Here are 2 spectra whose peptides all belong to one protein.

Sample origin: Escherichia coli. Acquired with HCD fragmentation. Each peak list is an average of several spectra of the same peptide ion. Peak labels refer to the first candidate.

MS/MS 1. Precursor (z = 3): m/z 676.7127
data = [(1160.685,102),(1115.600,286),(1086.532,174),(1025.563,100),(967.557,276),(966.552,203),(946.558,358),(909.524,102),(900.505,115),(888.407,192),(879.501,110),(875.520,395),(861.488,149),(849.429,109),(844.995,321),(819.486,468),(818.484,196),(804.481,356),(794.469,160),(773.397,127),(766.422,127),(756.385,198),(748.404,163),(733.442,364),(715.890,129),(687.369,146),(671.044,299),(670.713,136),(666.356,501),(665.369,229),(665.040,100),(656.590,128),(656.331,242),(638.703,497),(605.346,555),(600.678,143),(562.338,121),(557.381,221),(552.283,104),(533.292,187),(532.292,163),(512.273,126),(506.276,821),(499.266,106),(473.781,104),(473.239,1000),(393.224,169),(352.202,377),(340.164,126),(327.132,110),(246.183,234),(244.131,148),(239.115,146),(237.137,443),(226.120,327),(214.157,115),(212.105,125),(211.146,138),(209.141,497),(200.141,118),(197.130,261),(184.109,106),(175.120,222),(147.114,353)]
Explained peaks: y1 = 175.120; a2 = 184.109; b2 = 212.105; b3 = 340.164; y9^2 = 473.781; y4 = 506.276; b10-17^2 = 533.292; y5 = 605.346; y18^3 = 638.703; parent-18^3 = 670.713; parent-17^3 = 671.044; y6 = 733.442; y15^2 = 794.469; y7 = 804.481; y16^2 = 844.995; y8 = 875.520; y17-17^2 = 900.505; y9 = 946.558; y11 = 1160.685
Interpretation: NPQTGKEITIAAAKVPSFR - 0.99

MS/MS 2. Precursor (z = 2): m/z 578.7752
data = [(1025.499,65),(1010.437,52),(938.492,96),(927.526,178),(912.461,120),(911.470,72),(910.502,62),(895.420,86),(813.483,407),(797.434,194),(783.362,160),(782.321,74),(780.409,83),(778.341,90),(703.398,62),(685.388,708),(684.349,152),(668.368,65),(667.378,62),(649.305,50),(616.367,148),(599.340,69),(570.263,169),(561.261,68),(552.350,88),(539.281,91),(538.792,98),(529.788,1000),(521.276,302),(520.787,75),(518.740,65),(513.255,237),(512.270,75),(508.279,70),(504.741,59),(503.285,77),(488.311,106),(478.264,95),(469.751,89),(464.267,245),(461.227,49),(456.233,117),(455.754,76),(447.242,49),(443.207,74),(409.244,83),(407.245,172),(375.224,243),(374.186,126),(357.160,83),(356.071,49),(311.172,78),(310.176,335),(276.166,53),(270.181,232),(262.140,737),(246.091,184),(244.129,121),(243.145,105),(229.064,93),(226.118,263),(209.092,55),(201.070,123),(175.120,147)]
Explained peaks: b2-17 = 229.064; internal NK = 243.145; y2-18 = 244.129; b2 = 246.091; y2 = 262.140; b3-17 = 357.160; b3 = 374.186; y3 = 375.224; y7-98^2 = 407.245; b4-98 = 443.207; y7^2 = 456.233; y8-98^2 = 464.267; y4 = 488.311; y8-17^2 = 504.741; y8^2 = 513.255; parent-98^2 = 529.788; parent-17^2 = 570.263; y5-17 = 599.340; y5 = 616.367; b6-98 = 684.349; y6-98 = 685.388; b6 = 782.321; y6 = 783.362; b7-98 = 797.434; y7-98 = 813.483; b8-98 = 912.461; y8-98 = 927.526; b8 = 1010.437; y8 = 1025.499
Interpretation: MNKS[+79.9663]QLIDK - 0.99

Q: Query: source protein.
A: DNA-binding protein HU-beta (hupB, P0ACF4).

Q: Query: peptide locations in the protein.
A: MNKSQLIDK (1-9), NPQTGKEITIAAAKVPSFR (62-80).

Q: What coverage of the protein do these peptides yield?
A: 28/90 residues (31%).